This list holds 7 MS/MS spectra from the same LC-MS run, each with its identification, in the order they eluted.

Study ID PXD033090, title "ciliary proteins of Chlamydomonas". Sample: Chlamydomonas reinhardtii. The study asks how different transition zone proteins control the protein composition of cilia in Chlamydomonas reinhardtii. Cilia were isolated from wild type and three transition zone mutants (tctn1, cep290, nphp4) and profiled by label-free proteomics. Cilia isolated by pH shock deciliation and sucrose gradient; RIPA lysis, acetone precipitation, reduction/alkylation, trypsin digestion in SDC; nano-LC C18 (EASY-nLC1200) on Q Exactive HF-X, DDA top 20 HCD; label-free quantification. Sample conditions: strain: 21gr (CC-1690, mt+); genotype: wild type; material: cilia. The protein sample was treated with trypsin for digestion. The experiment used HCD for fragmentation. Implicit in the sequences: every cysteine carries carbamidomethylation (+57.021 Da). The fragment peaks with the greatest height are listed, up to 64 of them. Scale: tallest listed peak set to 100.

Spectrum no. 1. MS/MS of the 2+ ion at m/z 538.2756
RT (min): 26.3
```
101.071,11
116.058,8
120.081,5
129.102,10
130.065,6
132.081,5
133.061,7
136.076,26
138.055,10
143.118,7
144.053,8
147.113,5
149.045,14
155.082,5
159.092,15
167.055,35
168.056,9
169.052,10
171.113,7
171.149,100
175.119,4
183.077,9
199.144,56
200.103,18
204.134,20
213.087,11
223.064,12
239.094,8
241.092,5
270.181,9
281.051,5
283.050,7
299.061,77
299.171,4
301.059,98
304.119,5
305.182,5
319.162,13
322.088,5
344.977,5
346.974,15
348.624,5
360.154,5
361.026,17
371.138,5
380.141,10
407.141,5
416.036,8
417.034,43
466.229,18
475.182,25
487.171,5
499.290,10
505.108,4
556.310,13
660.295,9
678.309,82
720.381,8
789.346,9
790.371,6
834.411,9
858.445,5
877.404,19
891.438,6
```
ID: VVAQPDFDGK (0.99)
Elemental formula: C48H74N12O16
Assignments: {"imm. Q": 101.071, "imm. F": 120.081, "y1-18": 129.102, "y1": 147.113, "a2": 171.149, "b2": 199.144, "y2": 204.134, "b3": 270.181, "int VAQ": 299.171, "y3": 319.162, "int PDF": 360.154, "y4": 466.229, "int PDFD": 475.182, "y6-18": 660.295, "y6": 678.309, "y7-17": 789.346, "y8": 877.404}

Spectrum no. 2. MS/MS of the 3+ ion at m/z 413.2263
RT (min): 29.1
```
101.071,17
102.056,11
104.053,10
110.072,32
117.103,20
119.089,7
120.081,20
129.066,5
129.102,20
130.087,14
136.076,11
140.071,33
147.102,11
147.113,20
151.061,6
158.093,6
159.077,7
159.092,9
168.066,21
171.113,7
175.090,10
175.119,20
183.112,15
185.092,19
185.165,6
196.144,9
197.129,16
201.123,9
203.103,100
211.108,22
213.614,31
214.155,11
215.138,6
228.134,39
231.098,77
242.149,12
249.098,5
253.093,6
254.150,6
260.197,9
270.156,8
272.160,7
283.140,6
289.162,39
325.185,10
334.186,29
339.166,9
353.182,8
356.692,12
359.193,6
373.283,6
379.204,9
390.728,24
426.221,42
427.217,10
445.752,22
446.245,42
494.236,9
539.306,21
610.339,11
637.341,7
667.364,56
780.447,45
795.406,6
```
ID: TEVQLGALHGGR (0.99)
Elemental formula: C52H88N18O17
Assignments: {"imm. Q": 101.071, "imm. E": 102.056, "imm. H": 110.072, "int GA": 129.066, "y1-17": 158.093, "int LG": 171.113, "y1": 175.119, "a2": 203.103, "y4^2": 213.614, "int QL-28": 214.155, "int VQ": 228.134, "b2": 231.098, "int QL": 242.149, "y5^2": 270.156, "y3": 289.162, "y7^2": 334.186, "y8^2": 390.728, "y4": 426.221, "y9-17^2": 446.245, "y5": 539.306, "y6": 610.339, "y7": 667.364, "y8": 780.447}

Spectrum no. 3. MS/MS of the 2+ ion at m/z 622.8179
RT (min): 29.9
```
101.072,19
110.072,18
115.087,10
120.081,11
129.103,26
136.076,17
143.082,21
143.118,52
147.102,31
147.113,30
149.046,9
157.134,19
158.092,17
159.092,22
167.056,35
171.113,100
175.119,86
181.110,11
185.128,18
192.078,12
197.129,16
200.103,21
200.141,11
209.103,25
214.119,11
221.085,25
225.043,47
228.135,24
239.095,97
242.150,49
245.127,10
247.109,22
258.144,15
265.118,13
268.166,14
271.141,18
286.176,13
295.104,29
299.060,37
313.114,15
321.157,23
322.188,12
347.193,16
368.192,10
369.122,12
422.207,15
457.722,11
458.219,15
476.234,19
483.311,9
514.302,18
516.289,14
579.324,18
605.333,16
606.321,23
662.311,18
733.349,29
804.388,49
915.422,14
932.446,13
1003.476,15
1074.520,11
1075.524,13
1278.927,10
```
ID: VAAAQAAWEAEK (0.99)
Elemental formula: C55H85N15O18
Assignments: {"imm. Q": 101.072, "y1-18": 129.103, "a2": 143.118, "y1": 147.113, "imm. W": 159.092, "b2": 171.113, "int AAA": 214.119, "b3": 242.150, "y2-18": 258.144, "int AAQ": 271.141, "y3": 347.193, "y8-18^2": 457.722, "y4-18": 458.219, "y4": 476.234, "y5": 662.311, "y6": 733.349, "y7": 804.388, "y8-17": 915.422, "y8": 932.446, "y9": 1003.476, "y10": 1074.520, "y10 iso1": 1075.524}

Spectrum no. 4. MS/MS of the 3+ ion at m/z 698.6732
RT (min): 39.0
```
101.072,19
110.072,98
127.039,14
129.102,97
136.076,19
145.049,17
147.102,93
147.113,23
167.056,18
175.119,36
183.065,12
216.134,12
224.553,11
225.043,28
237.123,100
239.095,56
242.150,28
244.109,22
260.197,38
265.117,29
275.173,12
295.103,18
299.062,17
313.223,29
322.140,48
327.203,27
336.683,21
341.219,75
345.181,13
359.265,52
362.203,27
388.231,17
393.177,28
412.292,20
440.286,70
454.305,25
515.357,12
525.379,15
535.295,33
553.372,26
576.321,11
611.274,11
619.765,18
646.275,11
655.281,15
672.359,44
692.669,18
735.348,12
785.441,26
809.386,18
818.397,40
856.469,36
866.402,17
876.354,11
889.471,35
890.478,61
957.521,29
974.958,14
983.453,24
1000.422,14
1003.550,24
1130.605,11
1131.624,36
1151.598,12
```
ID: KSENPEEEGHTALHFAAAR (0.99)
Elemental formula: C89H136N28O31
Assignments: {"imm. H": 110.072, "y1": 175.119, "b2": 216.134, "y6^2": 336.683, "b3": 345.181, "y4": 388.231, "y5": 535.295, "b11^2": 619.765, "b12-18^2": 646.275, "b12^2": 655.281, "y6": 672.359, "prec-18^3": 692.669, "y7": 785.441, "y15-18^2": 809.386, "y15^2": 818.397, "y8": 856.469, "y16-18^2": 866.402, "y9": 957.521, "y18-17^2": 974.958, "y18^2": 983.453, "b9": 1000.422, "y11": 1151.598}
Likely co-fragmented peptide: TYGAIGQQTLSQK (2+, m/z 697.87): y1 147.113, b2 265.117, y2 275.173, b3 322.140, y3 362.203, b4 393.177, y8 889.471

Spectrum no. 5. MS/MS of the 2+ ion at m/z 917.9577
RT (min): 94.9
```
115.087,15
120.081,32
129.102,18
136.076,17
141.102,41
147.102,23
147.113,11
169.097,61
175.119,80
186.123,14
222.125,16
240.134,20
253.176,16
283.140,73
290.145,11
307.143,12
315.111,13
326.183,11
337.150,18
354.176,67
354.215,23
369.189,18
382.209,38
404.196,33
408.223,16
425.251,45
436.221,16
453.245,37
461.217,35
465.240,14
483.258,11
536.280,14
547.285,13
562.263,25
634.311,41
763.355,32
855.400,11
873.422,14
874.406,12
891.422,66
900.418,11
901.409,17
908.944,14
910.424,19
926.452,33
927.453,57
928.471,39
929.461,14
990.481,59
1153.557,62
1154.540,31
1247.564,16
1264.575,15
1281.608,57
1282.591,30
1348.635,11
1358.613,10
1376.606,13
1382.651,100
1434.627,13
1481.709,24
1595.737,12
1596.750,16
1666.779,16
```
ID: APANVTQYVQESSGLDR (0.90)
Elemental formula: C77H123N23O29
Assignments: {"imm. Y": 136.076, "a2": 141.102, "b2": 169.097, "y1": 175.119, "b3-18": 222.125, "b3": 240.134, "int PAN": 283.140, "y2": 290.145, "a4": 326.183, "b4-17": 337.150, "b4": 354.176, "int PANV": 382.209, "a5": 425.251, "b5-17": 436.221, "b5": 453.245, "int PANVT": 483.258, "b6-18": 536.280, "y5": 547.285, "y6": 634.311, "y7": 763.355, "y8": 891.422, "prec-18^2": 908.944, "b9-17": 927.453, "y9": 990.481, "y10": 1153.557, "y11-17": 1264.575, "y11": 1281.608, "b13-17": 1358.613, "y12": 1382.651, "y13": 1481.709, "y14": 1595.737, "y14 iso1": 1596.750, "y15": 1666.779}

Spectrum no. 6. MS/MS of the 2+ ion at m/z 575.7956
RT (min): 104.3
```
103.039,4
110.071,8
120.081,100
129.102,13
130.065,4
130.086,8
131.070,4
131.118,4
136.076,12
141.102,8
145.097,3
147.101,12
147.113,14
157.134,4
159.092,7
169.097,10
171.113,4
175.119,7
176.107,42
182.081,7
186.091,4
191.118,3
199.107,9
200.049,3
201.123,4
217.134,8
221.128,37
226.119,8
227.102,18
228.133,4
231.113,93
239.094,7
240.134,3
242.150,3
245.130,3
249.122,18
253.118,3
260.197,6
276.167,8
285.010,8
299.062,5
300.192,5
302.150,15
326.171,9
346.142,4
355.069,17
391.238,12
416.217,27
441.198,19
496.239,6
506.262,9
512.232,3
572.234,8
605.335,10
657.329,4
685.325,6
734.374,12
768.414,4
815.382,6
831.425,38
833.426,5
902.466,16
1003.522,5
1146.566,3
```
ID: FTAPEVDMLK (0.99)
Elemental formula: C52H83N11O16S
Assignments: {"imm. F": 120.081, "y1-18": 129.102, "y1-17": 130.086, "int AP-28": 141.102, "y1": 147.113, "int AP": 169.097, "int PE-28": 199.107, "a2": 221.128, "int PE": 227.102, "b2-18": 231.113, "int ML": 245.130, "b2": 249.122, "y2": 260.197, "b3-18": 302.150, "int PEV": 326.171, "int VDM": 346.142, "y3": 391.238, "y7^2": 416.217, "int PEVD": 441.198, "y4": 506.262, "y5": 605.335, "int PEVDML": 685.325, "y6": 734.374, "y7": 831.425, "y8": 902.466, "y9": 1003.522}

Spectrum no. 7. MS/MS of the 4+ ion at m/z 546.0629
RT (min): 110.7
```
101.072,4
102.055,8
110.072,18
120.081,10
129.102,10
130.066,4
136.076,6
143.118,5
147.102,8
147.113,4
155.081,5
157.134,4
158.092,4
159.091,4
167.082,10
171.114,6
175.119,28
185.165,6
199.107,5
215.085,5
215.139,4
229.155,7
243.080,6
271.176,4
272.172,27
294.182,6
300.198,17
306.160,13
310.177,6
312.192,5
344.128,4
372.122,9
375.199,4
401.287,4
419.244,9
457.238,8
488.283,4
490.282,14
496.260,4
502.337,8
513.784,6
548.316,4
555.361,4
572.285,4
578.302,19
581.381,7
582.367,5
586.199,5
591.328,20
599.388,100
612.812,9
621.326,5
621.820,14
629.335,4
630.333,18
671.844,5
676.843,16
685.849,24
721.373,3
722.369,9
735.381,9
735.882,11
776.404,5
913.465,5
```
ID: KGPPPAPMHLESQVIPTLIR (0.99)
Elemental formula: C99H165N27O26S
Assignments: {"imm. Q": 101.072, "imm. E": 102.055, "imm. H": 110.072, "int GP": 155.081, "y1-17": 158.092, "int PT-28": 171.114, "y1": 175.119, "int PT": 199.107, "int TL": 215.139, "y2-17": 271.176, "int IPT-18": 294.182, "y5^2": 300.198, "int IPT": 312.192, "y3": 401.287, "b9^2": 457.238, "y4": 502.337, "b10^2": 513.784, "b6": 548.316, "b11^2": 578.302, "y5-18": 581.381, "y5-17": 582.367, "y5": 599.388, "b12-18^2": 612.812, "b12^2": 621.820, "b13-18^2": 676.843, "b13^2": 685.849, "b14^2": 735.381, "b14^2 iso1": 735.882, "b8": 776.404, "b9": 913.465}